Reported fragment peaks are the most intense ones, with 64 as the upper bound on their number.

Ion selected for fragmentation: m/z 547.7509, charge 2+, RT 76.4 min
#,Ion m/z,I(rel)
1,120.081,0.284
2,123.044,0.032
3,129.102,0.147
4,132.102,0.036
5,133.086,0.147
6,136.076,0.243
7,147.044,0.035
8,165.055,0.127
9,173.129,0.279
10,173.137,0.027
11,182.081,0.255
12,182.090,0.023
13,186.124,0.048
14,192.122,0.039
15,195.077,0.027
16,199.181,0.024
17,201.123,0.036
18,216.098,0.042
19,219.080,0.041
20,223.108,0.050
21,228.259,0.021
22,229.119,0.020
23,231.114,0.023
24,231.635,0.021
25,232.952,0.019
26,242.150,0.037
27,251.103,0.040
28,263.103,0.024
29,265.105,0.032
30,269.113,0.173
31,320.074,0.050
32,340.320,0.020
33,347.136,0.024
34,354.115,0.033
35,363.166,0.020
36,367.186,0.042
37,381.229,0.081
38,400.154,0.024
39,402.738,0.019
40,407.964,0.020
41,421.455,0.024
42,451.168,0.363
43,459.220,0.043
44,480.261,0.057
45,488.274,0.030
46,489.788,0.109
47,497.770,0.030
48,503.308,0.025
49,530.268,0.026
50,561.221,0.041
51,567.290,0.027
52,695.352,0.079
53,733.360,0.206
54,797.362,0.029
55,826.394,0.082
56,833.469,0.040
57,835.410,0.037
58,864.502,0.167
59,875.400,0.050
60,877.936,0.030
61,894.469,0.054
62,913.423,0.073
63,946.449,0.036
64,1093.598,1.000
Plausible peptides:
1) GKFFSQMSY, secure
Mods: none
Chemical formula: C51H71N11O14S
Mass error: -2.8 ppm
Matched intensity: 27%
Backbone bonds with an ion: 6 of 8
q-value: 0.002
From protein: Zinc finger protein 12 (ZNF12, P17014)
Location: 555-563
Species: Homo sapiens
Neutral mass: 1093.487 Da
Labelled peaks: 120.081 (imm F); 136.076 (imm Y); 182.081 (y1+); 186.124 (b2+); 251.103 (y2-H2O+); 269.113 (y2+); 347.136 (internal-SQM); 363.166 (internal-FSQ); 400.154 (y3+); 480.261 (b4+); 567.290 (b5+); 695.352 (b6+); 826.394 (b7+); 913.423 (b8+)

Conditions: The specimen is from Homo sapiens. The sample: material: primary tumor tissue (colon); clinical group: colorectal adenocarcinoma; extract: HLA class I peptides (W6/32 immunoprecipitation). The samples were not digested with a protease. Spectra from Orbitrap Ascend.